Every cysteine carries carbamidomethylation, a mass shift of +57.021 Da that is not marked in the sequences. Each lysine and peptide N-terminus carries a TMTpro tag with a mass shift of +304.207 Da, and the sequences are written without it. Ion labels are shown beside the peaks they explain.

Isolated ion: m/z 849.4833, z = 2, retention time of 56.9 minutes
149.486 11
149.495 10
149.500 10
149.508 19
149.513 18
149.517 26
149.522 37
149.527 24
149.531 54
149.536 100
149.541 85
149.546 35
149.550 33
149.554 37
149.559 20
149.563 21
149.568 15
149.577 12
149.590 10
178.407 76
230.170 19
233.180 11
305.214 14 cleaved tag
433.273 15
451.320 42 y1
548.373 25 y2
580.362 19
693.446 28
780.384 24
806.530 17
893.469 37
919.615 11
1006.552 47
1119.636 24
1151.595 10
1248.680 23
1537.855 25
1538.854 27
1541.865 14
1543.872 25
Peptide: FLYCYVPK
Certainty: 60%
Not ruled out: NDGTEALEIK 5%; something unlisted 35%
Observed mass: 1696.952 Da

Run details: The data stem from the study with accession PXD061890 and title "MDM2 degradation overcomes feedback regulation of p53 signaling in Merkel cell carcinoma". The specimen is from Homo sapiens. Proteins were digested with trypsin. Run on Orbitrap Fusion Lumos, fragmented with HCD.